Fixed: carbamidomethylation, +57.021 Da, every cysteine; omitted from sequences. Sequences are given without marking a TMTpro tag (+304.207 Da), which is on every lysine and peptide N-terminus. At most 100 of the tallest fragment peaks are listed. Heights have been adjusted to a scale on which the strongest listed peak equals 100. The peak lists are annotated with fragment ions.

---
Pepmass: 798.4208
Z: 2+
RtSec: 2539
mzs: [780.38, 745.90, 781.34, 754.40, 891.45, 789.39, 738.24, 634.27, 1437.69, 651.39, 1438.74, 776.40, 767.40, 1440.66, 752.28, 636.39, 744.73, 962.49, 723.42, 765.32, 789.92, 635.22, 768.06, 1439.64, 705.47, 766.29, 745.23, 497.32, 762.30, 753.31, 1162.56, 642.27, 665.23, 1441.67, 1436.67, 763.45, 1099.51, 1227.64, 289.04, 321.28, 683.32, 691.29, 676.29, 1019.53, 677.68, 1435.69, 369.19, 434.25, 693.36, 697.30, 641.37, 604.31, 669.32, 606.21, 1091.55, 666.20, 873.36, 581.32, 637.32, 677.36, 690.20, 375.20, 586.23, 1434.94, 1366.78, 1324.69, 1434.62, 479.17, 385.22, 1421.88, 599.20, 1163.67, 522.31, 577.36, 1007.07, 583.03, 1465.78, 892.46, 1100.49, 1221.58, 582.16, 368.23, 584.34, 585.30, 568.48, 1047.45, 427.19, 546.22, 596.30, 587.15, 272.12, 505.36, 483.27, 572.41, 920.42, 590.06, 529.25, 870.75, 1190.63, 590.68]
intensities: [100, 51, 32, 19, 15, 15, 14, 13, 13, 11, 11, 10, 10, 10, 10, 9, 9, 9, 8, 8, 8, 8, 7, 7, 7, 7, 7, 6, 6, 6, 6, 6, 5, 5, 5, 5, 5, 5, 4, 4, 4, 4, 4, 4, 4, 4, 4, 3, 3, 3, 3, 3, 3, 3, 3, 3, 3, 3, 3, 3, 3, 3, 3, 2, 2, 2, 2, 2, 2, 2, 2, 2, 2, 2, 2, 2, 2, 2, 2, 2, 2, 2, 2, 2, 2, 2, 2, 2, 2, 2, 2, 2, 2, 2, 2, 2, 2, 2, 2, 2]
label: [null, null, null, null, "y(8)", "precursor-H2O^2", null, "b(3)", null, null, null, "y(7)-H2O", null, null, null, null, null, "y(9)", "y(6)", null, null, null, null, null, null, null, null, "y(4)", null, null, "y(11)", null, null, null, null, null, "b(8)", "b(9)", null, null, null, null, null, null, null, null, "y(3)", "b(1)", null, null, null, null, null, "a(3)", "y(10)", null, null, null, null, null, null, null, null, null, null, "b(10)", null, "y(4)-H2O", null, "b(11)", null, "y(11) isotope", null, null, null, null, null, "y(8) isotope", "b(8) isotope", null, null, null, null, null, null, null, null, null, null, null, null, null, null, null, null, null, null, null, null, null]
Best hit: EAEAPAPEQPPR (confidence 99%)
Chemical formula: C63[13C]7H111N17[15N]2O23
Error: -0.3 ppm
Share of listed intensity explained: 18%
Cleavages seen: 9 of 11
From protein: Inosine-5'-monophosphate dehydrogenase (KY5_7218, A0A291QL50)
Position in protein: 60-71
Protein's organism: Streptomyces formicae
Neutral mass: 1594.827 Da

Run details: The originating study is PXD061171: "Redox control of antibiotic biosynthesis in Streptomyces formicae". Origin (species): Streptomyces formicae. Conditions of this sample: material: whole-cell biomass; medium: SFM agar; time: 5 days growth. Protein cleavage by trypsin. Which instrument and fragmentation? Orbitrap Eclipse and CID. Expect fragment mass errors of up to 0.5 m/z.